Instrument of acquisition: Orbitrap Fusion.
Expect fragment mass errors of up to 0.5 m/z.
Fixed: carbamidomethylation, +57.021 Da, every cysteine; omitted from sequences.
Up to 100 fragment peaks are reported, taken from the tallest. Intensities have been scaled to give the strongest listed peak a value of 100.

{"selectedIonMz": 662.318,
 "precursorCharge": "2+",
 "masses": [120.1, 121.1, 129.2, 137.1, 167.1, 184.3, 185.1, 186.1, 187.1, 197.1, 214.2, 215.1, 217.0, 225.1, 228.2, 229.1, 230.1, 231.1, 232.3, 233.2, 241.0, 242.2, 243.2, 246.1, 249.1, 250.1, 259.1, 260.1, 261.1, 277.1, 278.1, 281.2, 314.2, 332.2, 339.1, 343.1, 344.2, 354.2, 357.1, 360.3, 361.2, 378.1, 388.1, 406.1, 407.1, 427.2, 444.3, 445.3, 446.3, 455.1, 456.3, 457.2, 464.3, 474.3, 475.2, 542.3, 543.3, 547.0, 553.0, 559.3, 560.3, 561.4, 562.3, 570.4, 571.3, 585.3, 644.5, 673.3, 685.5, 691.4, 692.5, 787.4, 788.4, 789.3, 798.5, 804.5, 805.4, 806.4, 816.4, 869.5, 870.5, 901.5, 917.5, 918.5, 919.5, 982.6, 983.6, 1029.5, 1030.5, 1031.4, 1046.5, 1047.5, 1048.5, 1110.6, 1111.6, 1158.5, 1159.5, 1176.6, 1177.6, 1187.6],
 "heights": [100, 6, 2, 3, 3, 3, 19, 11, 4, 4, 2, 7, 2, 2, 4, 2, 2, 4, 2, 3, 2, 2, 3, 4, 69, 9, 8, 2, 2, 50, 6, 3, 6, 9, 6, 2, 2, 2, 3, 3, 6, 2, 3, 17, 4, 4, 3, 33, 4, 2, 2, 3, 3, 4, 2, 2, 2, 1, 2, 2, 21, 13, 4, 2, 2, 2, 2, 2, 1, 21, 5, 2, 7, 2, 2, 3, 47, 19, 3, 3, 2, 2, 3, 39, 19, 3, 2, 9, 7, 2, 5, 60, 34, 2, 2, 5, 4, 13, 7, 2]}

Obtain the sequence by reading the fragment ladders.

The precursor appears at m/z 662.318 with charge 2+; its neutral mass is 1322.621 Da.

y series | from C-terminus | start H2O + H+ (19.018):
y 185.1: +166.1 = a gap of unknown composition
y 332.2: +147.1 = F
y 445.3: +113.1 = L/I
y 560.3: +115.0 = D
y 691.4: +131.1 = M
y 805.4: +114.0 = N
y 918.5: +113.1 = L/I
y 1047.5: +129.0 = E
y 1176.6: +129.1 = E
How far from the last y ion to MH+? 147.0 = F

b ladder, read from the N-terminal end, beginning with a proton (1.007):
b2 277.1: +276.1 = a gap that may be E + F, or E + M(+15.99), or L/I + Y (this step gives no order)
b3 406.1: +129.0 = E

From these steps alone: FEELNMDLF[gap 166.1]. I and L are not distinguished.

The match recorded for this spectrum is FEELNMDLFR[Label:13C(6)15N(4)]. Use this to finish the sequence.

The gap of 166.1 is R[Label:13C(6)15N(4)], calculated 166.109.
Its calculated mass is 1322.620 Da, and the precursor gives 1322.621.

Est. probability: 0.99
Explained peaks: 185.1 = y1, 332.2 = y2, 445.3 = y3, 560.3 = y4, 691.4 = y5, 805.4 = y6, 918.5 = y7, 1047.5 = y8, 1176.6 = y9, 277.1 = b2, 406.1 = b3, 167.1 = y1-H2O, 314.2 = y2-H2O, 427.2 = y3-H2O, 542.3 = y4-H2O, 787.4 = y6-H2O, 788.4 = y6-NH3, 901.5 = y7-NH3, 1029.5 = y8-H2O, 1158.5 = y9-H2O, 259.1 = b2-H2O, 388.1 = b3-H2O, 249.1 = a2, 407.1 = b3 isotope, 446.3 = y3 isotope, 692.5 = y5 isotope, 789.3 = y6-NH3 isotope, 806.4 = y6 isotope, 919.5 = y7 isotope, 1048.5 = y8 isotope, 1177.6 = y9 isotope